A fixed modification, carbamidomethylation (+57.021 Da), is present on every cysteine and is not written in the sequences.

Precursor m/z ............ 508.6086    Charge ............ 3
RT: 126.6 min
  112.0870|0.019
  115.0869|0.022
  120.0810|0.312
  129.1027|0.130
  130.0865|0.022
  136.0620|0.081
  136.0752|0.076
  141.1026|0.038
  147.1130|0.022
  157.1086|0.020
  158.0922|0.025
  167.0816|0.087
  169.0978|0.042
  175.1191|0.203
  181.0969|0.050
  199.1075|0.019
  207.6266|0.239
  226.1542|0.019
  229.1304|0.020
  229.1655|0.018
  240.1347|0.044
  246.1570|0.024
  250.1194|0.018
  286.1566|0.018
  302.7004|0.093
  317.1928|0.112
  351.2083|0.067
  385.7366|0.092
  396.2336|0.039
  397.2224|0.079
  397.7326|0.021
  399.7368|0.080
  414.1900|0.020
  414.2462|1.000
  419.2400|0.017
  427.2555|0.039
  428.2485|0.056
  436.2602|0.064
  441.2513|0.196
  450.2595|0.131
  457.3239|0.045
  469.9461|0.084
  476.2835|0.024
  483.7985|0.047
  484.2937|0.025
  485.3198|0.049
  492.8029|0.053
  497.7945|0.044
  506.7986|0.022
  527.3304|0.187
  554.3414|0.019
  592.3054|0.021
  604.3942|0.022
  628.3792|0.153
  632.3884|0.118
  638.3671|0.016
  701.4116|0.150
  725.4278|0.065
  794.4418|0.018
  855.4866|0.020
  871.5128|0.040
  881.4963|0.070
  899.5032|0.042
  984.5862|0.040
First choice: RKTVFS(+79.97)PTLPAAR
Match confidence: firm, 99%
Mods: phosphorylation on S6
Formula: C65H111N20O20P
Monoisotopic mass: 1522.8021 Da
Cleavages seen: 9 of 12
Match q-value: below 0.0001
From protein: Zinc finger CCCH-type antiviral protein 1 (ZC3HAV1, Q7Z2W4)
Annotated peaks:
immonium R-NH3	112.0870
immonium F	120.0810
int. PA-CO	141.1026
y1-H2O	157.1086
y1-NH3	158.0922
int. PA	169.0978
y1	175.1191
int. PT-H2O	181.0969
int. PT	199.1075
y4++	207.6266
y2-NH3	229.1304
int. PAA	240.1347
y2	246.1570
y3	317.1928
b6-H3PO4++	351.2083
y4-H2O	396.2336
y4-NH3	397.2224
y8-H3PO4++	397.7326
b7-H3PO4++	399.7368
y4	414.2462
b8-H3PO4++	450.2595
a4	457.3239
int. KTVF	476.2835
b4	485.3198
b9-H3PO4++	506.7986
y5	527.3304
a5	604.3942
y6	628.3792
b5	632.3884
b6-H3PO4	701.4116
y7	725.4278
b8-H3PO4	899.5032

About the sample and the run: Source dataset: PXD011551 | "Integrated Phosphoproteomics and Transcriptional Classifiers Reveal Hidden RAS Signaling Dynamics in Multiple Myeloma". Biological source: Homo sapiens. Conditions of this sample: health: multiple myeloma; strain: AMO-1; extract: phosphopeptide enrichment (Fe3+-IMAC). Proteolytic enzyme: trypsin. Instrument: Q Exactive Plus; fragmentation: HCD.